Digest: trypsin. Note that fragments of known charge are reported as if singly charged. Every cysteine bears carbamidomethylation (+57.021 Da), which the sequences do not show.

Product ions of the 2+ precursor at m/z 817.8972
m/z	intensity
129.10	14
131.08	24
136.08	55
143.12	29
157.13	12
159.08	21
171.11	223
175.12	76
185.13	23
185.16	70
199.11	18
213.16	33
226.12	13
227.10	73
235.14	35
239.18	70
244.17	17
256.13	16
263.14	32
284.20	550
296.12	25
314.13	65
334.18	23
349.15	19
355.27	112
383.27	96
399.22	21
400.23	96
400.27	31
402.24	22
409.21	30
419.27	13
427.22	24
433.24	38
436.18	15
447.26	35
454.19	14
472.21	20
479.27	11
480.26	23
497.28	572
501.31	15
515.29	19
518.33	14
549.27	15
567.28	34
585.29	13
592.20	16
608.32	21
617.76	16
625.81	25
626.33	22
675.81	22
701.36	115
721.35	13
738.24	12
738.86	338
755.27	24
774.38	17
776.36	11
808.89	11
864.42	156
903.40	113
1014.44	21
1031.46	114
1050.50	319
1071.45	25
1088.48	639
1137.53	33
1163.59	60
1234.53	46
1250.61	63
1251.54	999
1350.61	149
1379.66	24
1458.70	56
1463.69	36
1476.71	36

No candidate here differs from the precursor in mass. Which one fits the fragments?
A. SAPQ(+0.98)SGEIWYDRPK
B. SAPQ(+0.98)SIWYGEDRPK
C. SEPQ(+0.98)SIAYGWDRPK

Candidate B: SAPQ(+0.98)SIWYGEDRPK.

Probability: 0.99
Labelled peaks: 497.28 y4-H2O, 738.86 y12++, 1050.50 y8, 864.42 y7, 701.36 y6, 314.13 PQ(+0.98)S internal, 1250.61 y10, 1163.59 y9, 1458.70 y12-H2O, 136.08 imm Y, 1476.71 y12, 567.28 b6-H2O, 400.27 y3, 625.81 y10++, 296.12 PQ(+0.98)S-H2O internal, 131.08 a2, 1379.66 y11, 427.22 PQ(+0.98)SI internal, 626.33 y5-H2O, 159.08 b2, 472.21 b5, 515.29 y4, 244.17 y2, 774.38 y13++, 256.13 b3, 454.19 b5-H2O, 129.10 y1-H2O, 585.29 b6, 808.89 precursor-H2O++, 776.36 PQ(+0.98)SIWY internal